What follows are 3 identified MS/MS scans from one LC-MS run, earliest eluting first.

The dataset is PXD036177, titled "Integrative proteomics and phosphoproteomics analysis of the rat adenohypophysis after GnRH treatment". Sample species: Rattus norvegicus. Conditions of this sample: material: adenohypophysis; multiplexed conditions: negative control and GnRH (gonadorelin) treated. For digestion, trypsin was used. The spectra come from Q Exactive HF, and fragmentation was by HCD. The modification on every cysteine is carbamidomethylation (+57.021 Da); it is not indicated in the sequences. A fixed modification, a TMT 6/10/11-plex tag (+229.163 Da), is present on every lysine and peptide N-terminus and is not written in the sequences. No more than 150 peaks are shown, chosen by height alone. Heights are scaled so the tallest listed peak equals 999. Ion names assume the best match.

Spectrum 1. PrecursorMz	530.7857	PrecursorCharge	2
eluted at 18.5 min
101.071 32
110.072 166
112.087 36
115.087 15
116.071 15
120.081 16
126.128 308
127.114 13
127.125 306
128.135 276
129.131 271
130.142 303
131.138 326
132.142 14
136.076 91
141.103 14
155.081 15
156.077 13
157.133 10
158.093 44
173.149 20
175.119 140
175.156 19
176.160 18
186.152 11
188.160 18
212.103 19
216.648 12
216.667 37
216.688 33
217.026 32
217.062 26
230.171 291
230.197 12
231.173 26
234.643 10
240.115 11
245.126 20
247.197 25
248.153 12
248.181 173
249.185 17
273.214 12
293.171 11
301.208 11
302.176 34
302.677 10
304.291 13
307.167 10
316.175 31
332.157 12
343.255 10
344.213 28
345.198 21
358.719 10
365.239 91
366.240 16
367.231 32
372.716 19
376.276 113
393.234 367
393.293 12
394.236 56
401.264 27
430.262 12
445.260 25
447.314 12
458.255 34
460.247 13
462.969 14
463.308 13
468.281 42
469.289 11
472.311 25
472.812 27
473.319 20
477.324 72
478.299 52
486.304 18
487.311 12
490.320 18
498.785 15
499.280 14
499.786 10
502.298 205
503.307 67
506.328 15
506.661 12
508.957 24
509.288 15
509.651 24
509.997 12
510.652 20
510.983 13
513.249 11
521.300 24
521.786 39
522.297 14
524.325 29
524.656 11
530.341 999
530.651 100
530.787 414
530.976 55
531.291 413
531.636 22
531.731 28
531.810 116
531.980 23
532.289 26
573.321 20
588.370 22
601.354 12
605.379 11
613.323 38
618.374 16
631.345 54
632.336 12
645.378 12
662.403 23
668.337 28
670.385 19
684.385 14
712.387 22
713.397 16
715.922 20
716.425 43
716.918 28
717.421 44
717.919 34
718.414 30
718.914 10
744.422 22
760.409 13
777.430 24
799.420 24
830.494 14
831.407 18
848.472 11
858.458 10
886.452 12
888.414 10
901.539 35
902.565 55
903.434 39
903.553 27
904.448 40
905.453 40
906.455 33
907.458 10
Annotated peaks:
y1 +R 175.12
y6 668.34
b1 +Y 393.23
b3 +YG 613.32
b4 +V 712.39
b5 +S 799.42
b6 +S 886.45
y1-17 158.09
y2-17 245.13
y3-17 332.16
a1 365.24
a6 858.46
parent^2+ 530.79
imm R-17 112.09
imm Y 136.08
tag ion 230.17
reporter ion 126.13
reporter ion 127.13
reporter ion 128.14
reporter ion 129.13
reporter ion 130.14
reporter ion 131.14
reporter ion M+1 132.14
tag ion M+1 231.17
a1 M+1 366.24
b1 M+1 394.24
parent^2+ M+1 531.29
b4 M+1 713.40
Top candidate: YYGVSSR - 0.90

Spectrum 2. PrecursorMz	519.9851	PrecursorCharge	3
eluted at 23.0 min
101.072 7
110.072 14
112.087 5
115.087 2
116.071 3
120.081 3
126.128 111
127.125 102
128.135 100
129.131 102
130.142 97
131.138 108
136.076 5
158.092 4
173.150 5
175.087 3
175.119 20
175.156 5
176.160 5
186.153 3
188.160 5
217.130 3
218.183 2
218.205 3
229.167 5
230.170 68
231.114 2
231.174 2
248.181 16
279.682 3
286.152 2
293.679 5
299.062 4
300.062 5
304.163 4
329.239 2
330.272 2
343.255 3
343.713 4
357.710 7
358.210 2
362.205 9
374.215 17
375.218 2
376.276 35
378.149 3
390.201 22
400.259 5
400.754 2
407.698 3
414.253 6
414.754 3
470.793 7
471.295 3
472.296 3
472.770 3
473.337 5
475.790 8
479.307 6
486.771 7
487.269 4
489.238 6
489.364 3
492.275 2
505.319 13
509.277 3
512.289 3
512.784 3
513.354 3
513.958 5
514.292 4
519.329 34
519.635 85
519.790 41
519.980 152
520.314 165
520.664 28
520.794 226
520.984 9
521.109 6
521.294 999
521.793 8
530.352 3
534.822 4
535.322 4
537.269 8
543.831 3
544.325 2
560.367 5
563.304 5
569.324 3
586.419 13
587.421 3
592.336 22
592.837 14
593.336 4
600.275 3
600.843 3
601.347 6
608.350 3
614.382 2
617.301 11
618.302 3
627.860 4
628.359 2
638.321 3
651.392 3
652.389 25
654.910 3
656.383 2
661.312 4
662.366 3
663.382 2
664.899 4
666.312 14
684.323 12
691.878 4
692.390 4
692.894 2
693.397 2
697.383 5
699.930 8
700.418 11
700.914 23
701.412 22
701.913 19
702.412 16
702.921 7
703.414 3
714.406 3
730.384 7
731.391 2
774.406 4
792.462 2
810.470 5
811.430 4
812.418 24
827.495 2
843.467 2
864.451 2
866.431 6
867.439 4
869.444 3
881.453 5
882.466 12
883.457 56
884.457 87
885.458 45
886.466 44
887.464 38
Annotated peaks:
y1 +K 376.28
y2 +L 489.36
y3 +P 586.42
y6^2+ +TNR 479.31
y7^2+ +E 543.83
y8^2+ +E 608.35
b1 +I 343.26
b2 +E 472.30
b3 +E 601.35
b6^2+ +TNR 486.77
y6-17^2+ 470.79
y7-18^2+ 534.82
imm R-17 112.09
tag ion 230.17
reporter ion 126.13
reporter ion 127.13
reporter ion 128.14
reporter ion 129.13
reporter ion 130.14
reporter ion 131.14
tag ion M+1 231.17
y6-17^2+ M+1 471.30
b6^2+ M+1 487.27
y7-18^2+ M+1 535.32
y3 M+1 587.42
Top candidate: IEETNRPLK - 0.90
Looks chimeric with: RAEQLLQDAQR (3+), giving y1 175.12, y3 374.22, y5 617.30, y6 730.38, b5 827.50, y7 843.47

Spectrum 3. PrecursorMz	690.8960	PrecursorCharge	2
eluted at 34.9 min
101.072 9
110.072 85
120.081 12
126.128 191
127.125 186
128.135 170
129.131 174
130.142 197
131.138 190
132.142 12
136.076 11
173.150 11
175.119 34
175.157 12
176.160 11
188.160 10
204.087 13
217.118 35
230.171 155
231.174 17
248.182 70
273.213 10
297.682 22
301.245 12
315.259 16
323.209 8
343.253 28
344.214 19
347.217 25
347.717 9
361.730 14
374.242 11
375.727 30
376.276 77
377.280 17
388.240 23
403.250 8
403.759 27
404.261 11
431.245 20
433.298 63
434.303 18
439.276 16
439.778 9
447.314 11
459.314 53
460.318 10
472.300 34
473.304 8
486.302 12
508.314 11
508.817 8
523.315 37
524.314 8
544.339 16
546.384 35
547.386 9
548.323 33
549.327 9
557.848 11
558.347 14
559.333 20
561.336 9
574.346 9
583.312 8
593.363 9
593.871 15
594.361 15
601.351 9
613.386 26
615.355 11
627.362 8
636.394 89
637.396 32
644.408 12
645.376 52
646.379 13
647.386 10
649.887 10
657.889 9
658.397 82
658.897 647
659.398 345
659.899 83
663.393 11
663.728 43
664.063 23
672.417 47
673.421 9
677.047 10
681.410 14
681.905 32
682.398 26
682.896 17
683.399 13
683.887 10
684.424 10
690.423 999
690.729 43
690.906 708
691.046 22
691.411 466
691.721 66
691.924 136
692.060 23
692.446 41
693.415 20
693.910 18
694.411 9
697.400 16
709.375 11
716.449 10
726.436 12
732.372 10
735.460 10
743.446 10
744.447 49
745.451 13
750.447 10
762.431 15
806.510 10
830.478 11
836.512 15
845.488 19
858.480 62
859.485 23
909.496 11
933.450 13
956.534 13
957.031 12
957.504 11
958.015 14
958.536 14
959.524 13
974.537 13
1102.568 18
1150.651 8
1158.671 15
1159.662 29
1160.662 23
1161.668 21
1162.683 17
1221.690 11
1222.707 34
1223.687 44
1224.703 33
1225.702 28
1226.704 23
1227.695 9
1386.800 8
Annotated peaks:
y1 +K 376.28
y2 +M[Oxidation] 523.32
y4 +AD 709.38
y6 +SI 909.50
b1 +L 343.25
b2 +E 472.30
b3 +S 559.33
b4 +I 672.42
b5 +A 743.45
b6 +D 858.48
y2-64 459.31
y3-64 574.35
y7-64 974.54
a1 315.26
parent-64^2+ 658.90
tag ion 230.17
reporter ion 126.13
reporter ion 127.13
reporter ion 128.14
reporter ion 129.13
reporter ion 130.14
reporter ion 131.14
reporter ion M+1 132.14
tag ion M+1 231.17
y1 M+1 377.28
y2-64 M+1 460.32
b2 M+1 473.30
y2 M+1 524.31
parent-64^2+ M+1 659.40
parent-64^2+ M+2 659.90
b4 M+1 673.42
b6 M+1 859.49
Top candidate: LESIADM[Oxidation]K - 0.90
Looks chimeric with: NSITVPYK (2+), giving b2 431.25, y3 636.39, b4 645.38, y4 735.46, b5 744.45, y5 836.51